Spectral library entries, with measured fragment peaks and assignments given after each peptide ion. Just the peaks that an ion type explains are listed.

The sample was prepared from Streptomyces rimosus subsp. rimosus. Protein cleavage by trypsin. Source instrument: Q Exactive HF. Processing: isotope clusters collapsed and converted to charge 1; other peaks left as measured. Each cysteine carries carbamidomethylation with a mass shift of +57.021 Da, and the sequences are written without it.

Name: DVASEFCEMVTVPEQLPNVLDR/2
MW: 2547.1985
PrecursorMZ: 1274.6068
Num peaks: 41
175.119 52 y1
187.108 11 a2
215.103 20 b2
286.140 21 b3
290.080 17 CE internal
290.146 12 y2
308.107 12 FC internal
355.162 21 b4-H2O
364.151 12 SEF internal
403.231 23 y3
421.121 26 CEM internal
437.149 25 EFC internal
468.248 18 PEQL internal
484.204 34 b5-H2O
502.215 17 b5
520.189 11 CEMV internal
568.188 17 FCEM internal
631.272 16 b6-H2O
649.282 30 b6
696.369 16 y6-NH3
713.396 153 y6
791.298 13 b7-H2O
809.312 21 b7
826.479 40 y7
920.345 13 b8-H2O
938.355 61 b8
954.539 34 y8
1051.387 20 b9-H2O
1069.397 50 b9
1083.588 12 y9
1163.612 30 y10-NH3
1168.464 18 b10
1180.635 999 y10
1251.502 32 b11-H2O
1279.703 128 y11
1380.751 298 y12
1479.819 124 y13
1610.859 77 y14
1739.902 49 y15
1899.934 61 y16
2047.013 13 y17
Estimated probability: 99%

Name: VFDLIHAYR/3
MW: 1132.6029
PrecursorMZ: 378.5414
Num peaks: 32
86.097 633 immonium L/I
110.072 208 immonium H
112.088 13 immonium R-NH3
120.081 625 immonium F
136.076 25 immonium Y
158.093 24 y1-NH3
175.119 159 y1
181.110 13 HA-CO internal
201.124 150 DL-CO internal
207.113 13 AY-CO internal
209.104 61 HA internal
219.150 131 a2
223.157 17 IH-CO internal
229.119 79 DL internal
235.107 78 AY internal
247.145 13 b2
251.151 50 IH internal
263.103 206 FD internal
321.156 13 y2-NH3
338.182 55 y2
362.175 12 b3
364.235 14 LIH internal
372.167 12 HAY internal
376.188 100 FDL internal
409.220 246 y3
479.261 14 DLIH internal
529.252 46 y4-NH3
546.279 999 y4
659.363 364 y5
772.448 157 y6
887.475 168 y7
1034.543 38 y8
Estimated probability: 99%

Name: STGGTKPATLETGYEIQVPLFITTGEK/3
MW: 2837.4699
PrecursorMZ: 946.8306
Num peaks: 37
211.145 38 PL internal
221.092 49 GY internal
242.151 54 IQ internal
293.114 50 YE internal
333.177 26 y3
350.136 29 GYE internal
358.214 69 PLF internal
404.177 30 b5
434.229 49 y4
451.183 38 ETGY internal
471.299 30 PLFI internal
532.272 33 b6
535.274 140 y5
648.359 68 y6
795.425 113 y7
801.407 49 b9
908.513 26 y8
914.497 61 b10
987.551 29 y9-H2O
1005.564 999 y9
1025.535 36 b11-H2O
1043.540 144 b11
1104.634 237 y10
1126.576 24 b12-H2O
1144.588 72 b12
1183.600 113 b13-H2O
1201.608 237 b13
1215.668 87 y11-NH3
1232.692 162 y11
1336.677 32 a14
1345.778 44 y12
1346.659 26 b14-H2O
1364.677 28 b14
1475.703 51 b15-H2O
1493.714 215 b15
1606.802 49 b16
1833.923 35 b18
Estimated probability: 99%

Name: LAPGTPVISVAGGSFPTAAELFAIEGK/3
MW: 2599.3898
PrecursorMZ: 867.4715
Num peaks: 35
181.097 73 TP-H2O internal
185.129 58 b2
197.129 64 PV internal
199.108 70 TP internal
204.135 106 y2
238.119 59 PGT-H2O internal
252.135 70 PTA-H2O internal
256.130 163 PGT internal
270.144 53 PTA internal
310.213 61 PVI internal
315.167 111 y3-H2O
333.177 134 y3
341.182 55 PTAA internal
446.262 99 y4
452.255 132 PGTPV internal
461.240 41 AELF internal
470.226 93 PTAAE internal
517.300 143 y5
565.339 245 PGTPVI internal
583.309 69 PTAAEL internal
636.373 49 b7
664.368 203 y6
749.458 40 b8
777.454 145 y7
906.495 158 y8
977.533 258 y9
1023.550 48 y21-H2O++
1048.569 235 y10
1149.617 202 y11
1189.659 93 b14-H2O
1207.677 42 b14
1228.660 100 y12-H2O
1246.670 999 y12
1393.742 68 y13
1594.813 66 y16
Estimated probability: 99%

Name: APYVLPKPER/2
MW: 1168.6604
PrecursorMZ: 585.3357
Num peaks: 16
84.082 124 immonium K-NH3
86.097 224 immonium L/I
112.087 96 immonium R-NH3
136.076 104 immonium Y
141.103 86 a2
157.109 44 y1-H2O
158.093 110 y1-NH3
169.098 219 b2
175.120 999 y1
332.162 33 b3
360.194 50 PYV internal
401.212 28 y3
626.366 128 y5
739.452 50 y6
838.517 40 y7
1001.580 25 y8
Estimated probability: 99%